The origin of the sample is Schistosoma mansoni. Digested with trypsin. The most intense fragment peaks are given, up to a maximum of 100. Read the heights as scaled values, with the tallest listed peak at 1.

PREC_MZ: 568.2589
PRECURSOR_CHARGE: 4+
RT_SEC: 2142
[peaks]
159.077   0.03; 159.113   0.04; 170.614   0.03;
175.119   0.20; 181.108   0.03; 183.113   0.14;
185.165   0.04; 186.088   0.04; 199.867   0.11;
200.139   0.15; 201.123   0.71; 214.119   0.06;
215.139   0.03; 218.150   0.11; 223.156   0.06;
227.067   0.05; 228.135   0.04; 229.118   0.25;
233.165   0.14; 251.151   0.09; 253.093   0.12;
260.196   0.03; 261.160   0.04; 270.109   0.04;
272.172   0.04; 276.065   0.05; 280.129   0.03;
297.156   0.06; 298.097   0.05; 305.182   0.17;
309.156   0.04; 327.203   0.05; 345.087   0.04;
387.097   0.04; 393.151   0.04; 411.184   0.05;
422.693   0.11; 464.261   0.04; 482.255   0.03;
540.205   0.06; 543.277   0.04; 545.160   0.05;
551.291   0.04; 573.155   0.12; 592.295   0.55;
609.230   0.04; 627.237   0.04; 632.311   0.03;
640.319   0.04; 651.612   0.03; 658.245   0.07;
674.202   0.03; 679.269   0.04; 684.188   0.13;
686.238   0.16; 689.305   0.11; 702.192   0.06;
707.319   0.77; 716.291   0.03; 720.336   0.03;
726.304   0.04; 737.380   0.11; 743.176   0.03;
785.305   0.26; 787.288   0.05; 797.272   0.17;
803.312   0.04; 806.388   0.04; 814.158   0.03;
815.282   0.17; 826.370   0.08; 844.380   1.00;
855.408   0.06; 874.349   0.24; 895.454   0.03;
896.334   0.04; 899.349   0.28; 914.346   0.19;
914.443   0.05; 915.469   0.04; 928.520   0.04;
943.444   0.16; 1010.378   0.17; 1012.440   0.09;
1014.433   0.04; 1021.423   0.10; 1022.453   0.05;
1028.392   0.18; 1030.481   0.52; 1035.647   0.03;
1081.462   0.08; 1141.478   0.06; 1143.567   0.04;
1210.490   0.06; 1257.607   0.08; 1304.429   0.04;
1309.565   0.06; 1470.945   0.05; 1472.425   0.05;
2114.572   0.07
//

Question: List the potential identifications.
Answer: VEDC(cam)C(cam)HLVNISVHDGTESAK, probability 99%

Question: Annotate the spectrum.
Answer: y8 = 844.380; y7 = 707.319; a2 = 201.123; y6 = 592.295; y10 = 1030.481; b2 = 229.118; b7 = 914.346; y3 = 305.182; y9 = 943.444; y2-H2O = 200.139; HD internal = 253.093; DC(cam)C(cam)H internal = 573.155; y7-H2O = 689.305; y2 = 218.150; y8 2+ = 422.693; HL internal = 251.151; y12 = 1257.607; y8-H2O = 826.370; b11-H2O = 1309.565; HL-CO internal = 223.156; VN internal = 214.119; C(cam)H internal = 298.097; LVN internal = 327.203; DC(cam) internal = 276.065; C(cam)HL internal = 411.184; HLVN internal = 464.261; b7-H2O = 896.334; NI internal = 228.135; y11 = 1143.567; GT internal = 159.077

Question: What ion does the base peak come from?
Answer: The signal at m/z 844.380 is annotated y8: the last 8 residues (HDGTESAK), charge 1+.

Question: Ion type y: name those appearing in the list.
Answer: y2, y3, y6, y7, y8, y9, y10, y11 and y12.

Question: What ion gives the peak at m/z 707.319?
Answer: The signal at m/z 707.319 corresponds to y7, namely the last 7 residues (DGTESAK), charge 1+.

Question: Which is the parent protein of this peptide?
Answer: Putative talin (G4V654), residues 1234 to 1253; it is shared, with other genes numbering 2.